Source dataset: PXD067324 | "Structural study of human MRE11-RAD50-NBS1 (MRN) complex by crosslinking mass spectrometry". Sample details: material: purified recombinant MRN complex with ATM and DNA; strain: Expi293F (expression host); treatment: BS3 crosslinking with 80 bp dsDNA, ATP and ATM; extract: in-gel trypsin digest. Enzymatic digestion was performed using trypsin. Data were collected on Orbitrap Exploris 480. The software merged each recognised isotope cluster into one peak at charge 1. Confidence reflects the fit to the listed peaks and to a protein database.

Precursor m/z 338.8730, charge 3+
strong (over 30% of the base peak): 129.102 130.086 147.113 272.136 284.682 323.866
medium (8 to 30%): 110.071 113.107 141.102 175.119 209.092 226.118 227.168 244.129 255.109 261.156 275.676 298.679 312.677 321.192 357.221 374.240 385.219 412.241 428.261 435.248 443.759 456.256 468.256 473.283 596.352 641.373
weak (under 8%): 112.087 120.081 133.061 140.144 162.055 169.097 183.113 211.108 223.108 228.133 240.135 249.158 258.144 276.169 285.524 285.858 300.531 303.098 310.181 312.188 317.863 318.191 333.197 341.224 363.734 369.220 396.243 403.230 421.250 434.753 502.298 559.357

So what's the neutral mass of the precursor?
Taking the proton mass 1.00728 off the m/z and then multiplying by 3 gives 1013.597 Da.

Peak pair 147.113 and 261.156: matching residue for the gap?
The difference is 114.043, which corresponds to asparagine (N), residue mass 114.043.

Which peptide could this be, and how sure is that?
DRLAK[Carbamidomethyl]LNK
Probability: 0.90

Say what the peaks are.
y1 147.113; y2 261.156; y3 374.240; y4 559.357; y7³⁺ 300.531; b2 272.136; b3 385.219; b4 456.256; b5 641.373; b5²⁺ 321.192; b7²⁺ 434.753; y1-H2O 129.102; y1-NH3 130.086; y2-NH3 244.129; b2-NH3 255.109; b5-H2O²⁺ 312.188; b5-NH3²⁺ 312.677; b6-NH3²⁺ 369.220; a3 357.221; a4 428.261; precursor-NH3³⁺ 333.197; Imm-R-NH3 112.087